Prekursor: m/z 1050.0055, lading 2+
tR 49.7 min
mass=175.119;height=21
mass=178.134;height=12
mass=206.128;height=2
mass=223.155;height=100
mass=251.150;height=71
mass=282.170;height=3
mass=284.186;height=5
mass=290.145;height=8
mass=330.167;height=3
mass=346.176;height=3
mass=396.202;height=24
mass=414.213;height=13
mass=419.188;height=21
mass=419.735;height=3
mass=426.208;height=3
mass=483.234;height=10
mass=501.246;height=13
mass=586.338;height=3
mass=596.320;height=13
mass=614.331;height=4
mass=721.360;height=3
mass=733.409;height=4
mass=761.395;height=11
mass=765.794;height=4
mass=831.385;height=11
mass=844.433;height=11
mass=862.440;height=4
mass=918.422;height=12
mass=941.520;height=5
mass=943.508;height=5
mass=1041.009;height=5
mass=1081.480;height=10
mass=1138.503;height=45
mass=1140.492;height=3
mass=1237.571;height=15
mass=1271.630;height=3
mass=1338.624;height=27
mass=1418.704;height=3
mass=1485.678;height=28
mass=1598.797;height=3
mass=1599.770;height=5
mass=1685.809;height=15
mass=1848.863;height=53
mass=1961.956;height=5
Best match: HIYSLFTVGYSPSIDEDR [secure, 99%]
Mods: none
Formula: C95H139N23O31
Calculated monoisotopic mass: 2098.0007 Da
Mass error: -2.0 ppm
Intensity explained: 89%
Protein match: Conserved domain protein (MXAN_0455, Q1DF48)
Taxon: Myxococcus xanthus
Neutral mass: 2097.996 Da
Stretches of unproven order: P12-D15
Peak annotations:
mass=175.119;height=21 y1
mass=178.134;height=12 ?
mass=206.128;height=2 ?
mass=223.155;height=100 a2
mass=251.150;height=71 b2
mass=282.170;height=3 ?
mass=284.186;height=5 ?
mass=290.145;height=8 y2
mass=330.167;height=3 ?
mass=346.176;height=3 ?
mass=396.202;height=24 b3-H2O
mass=414.213;height=13 b3
mass=419.188;height=21 y3
mass=419.735;height=3 ?
mass=426.208;height=3 ?
mass=483.234;height=10 b4-H2O
mass=501.246;height=13 b4
mass=586.338;height=3 a5
mass=596.320;height=13 b5-H2O
mass=614.331;height=4 b5
mass=721.360;height=3 ?
mass=733.409;height=4 ?
mass=761.395;height=11 b6
mass=765.794;height=4 ?
mass=831.385;height=11 y7
mass=844.433;height=11 b7-H2O
mass=862.440;height=4 b7
mass=918.422;height=12 y8
mass=941.520;height=5 ?
mass=943.508;height=5 b8-H2O
mass=1041.009;height=5 prec-H2O²⁺
mass=1081.480;height=10 y9
mass=1138.503;height=45 y10
mass=1140.492;height=3 ?
mass=1237.571;height=15 y11
mass=1271.630;height=3 ?
mass=1338.624;height=27 y12
mass=1418.704;height=3 ?
mass=1485.678;height=28 y13
mass=1598.797;height=3 ?
mass=1599.770;height=5 ?
mass=1685.809;height=15 y15
mass=1848.863;height=53 y16
mass=1961.956;height=5 y17

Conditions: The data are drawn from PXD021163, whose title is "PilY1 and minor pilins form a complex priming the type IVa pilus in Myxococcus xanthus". Source species: Myxococcus xanthus DK 1622. The sample: strain: DK1622 derivative. Protein digestion was performed with trypsin. Instrument used: Q Exactive.